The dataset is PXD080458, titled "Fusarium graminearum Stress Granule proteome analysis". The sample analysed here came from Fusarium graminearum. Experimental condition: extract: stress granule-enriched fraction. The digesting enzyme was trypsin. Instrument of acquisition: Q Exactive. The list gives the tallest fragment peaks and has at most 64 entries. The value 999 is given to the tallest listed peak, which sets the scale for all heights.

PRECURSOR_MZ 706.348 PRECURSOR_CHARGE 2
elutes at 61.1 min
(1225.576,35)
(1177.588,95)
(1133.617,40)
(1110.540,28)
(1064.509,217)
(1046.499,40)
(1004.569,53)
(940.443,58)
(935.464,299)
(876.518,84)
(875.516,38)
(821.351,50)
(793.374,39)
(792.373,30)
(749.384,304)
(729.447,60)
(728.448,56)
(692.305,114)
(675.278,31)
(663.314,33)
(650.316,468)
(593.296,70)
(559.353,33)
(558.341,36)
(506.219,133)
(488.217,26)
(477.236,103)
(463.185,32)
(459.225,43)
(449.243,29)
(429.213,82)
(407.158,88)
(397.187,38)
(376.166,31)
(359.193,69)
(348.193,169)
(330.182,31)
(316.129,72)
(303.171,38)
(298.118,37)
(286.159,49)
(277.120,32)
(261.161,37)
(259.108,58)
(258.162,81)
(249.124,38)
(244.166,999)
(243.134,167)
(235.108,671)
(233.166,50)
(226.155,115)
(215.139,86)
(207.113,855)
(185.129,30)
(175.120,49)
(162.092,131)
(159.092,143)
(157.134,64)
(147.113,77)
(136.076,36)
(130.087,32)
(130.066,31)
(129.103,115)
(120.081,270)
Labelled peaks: 147.11 (y1 +K); 244.17 (y2 +P); 359.19 (y3 +D); 593.30 (y5 +SF); 650.32 (y6 +G); 749.38 (y7 +V); 935.46 (y8 +W); 1064.51 (y9 +E); 1177.59 (y10 +I); 235.11 (b2 +SF); 348.19 (b3 +I); 477.24 (b4 +E); 663.31 (b5 +W); 129.10 (y1-H2O); 130.09 (y1-NH3); 226.16 (y2-H2O); 1046.50 (y9-H2O); 330.18 (b3-H2O); 459.23 (b4-H2O); 207.11 (a2); 449.24 (a4); 215.14 (internal IE-CO); 233.17 (internal FI-CO); 243.13 (internal IE); 261.16 (internal FI); 298.12 (internal EW-H2O); 316.13 (internal EW); 407.16 (internal GSFD); 429.21 (internal IEW); 120.08 (imm F); 159.09 (imm W)
Sequence: SFIEWVGSFDPK
Estimated probability: 0.99
Competing matches: none
From protein: Rab GDP dissociation inhibitor (FUG_LOCUS356141, A0A2H3FGT7)